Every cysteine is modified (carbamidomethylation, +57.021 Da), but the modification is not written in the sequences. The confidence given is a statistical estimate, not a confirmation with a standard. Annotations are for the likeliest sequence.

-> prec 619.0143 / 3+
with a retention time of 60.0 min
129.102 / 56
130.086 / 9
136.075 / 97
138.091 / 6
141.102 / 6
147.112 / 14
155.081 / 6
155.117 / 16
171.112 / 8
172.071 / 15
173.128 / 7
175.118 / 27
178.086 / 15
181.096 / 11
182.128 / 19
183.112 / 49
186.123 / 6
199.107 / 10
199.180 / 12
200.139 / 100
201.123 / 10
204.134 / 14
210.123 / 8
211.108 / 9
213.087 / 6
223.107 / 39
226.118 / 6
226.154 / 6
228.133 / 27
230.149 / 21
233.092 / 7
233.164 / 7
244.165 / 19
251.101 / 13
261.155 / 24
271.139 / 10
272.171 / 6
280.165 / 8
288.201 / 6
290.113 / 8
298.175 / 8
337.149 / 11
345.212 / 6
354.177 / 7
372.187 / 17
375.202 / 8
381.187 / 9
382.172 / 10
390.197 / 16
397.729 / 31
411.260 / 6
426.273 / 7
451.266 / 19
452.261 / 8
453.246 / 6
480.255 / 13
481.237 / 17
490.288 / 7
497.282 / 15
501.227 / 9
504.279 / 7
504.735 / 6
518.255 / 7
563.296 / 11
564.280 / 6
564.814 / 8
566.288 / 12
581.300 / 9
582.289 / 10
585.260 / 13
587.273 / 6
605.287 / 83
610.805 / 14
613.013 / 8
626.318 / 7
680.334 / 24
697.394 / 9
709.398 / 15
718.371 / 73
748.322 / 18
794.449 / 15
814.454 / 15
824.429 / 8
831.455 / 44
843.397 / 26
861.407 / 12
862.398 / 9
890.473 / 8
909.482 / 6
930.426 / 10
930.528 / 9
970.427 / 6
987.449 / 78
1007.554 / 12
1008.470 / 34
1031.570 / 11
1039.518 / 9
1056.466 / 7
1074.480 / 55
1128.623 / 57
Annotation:
  147.112 y1
  204.134 y2
  261.155 y3
  390.197 y4
  518.255 y5
  605.287 y6
  718.371 y7
  831.455 y8
  930.528 y9
  1031.570 y10
  1128.623 y11
  564.814 y11 2+
  814.454 y16 2+
  228.133 b2
  129.102 y1-H2O
  130.086 y1-NH3
  186.123 y2-H2O
  372.187 y4-H2O
  501.227 y5-NH3
  587.273 y6-H2O
  210.123 b2-H2O
  211.108 b2-NH3
  381.187 b4-H2O
  382.172 b4-NH3
  480.255 b5-H2O
  481.237 b5-NH3
  581.300 b6-H2O
  582.289 b6-NH3
  709.398 b7-H2O
  1007.554 b10-NH3
  504.279 b10-NH3 2+
  200.139 a2
  613.013 parent-H2O 3+
  271.139 internal VGN
  280.165 internal PTV-H2O
  298.175 internal PTV
  411.260 internal PTVI
  426.273 internal VTKP
Putative peptide: QVGNVTKPTVIISQEGGK [confident]
Chemical formula: C80H139N23O27
Mass error: -0.0 ppm
Cleavages seen: 12 of 17
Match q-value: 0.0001
From protein: Fatty acid-binding protein, brain (Fabp7, P51880)
Protein positions: 32-49
Neutral mass: 1854.021 Da
Order not fixed by the main ion series: Q1-V2, G3-K7
Another precursor seems to contribute: YSGSYNDYLR, 2+, precursor 619.28. Ions: y1 175.118, b2 251.101, y2 288.201, y3 451.266, y4 566.288, y5 680.334, y6 843.397, y7 930.426, y8 987.449, y9 1074.480

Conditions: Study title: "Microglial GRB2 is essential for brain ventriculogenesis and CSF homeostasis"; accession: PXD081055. Biological source: Mus musculus. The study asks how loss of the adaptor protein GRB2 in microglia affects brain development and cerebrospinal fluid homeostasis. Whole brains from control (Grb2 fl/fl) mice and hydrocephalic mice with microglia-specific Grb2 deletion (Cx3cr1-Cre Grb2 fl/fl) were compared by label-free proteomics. Sample conditions: material: whole brain; genotype: wild type (Grb2 fl/fl control). The digest was prepared with trypsin. How were the spectra acquired? On Q Exactive Plus, using HCD.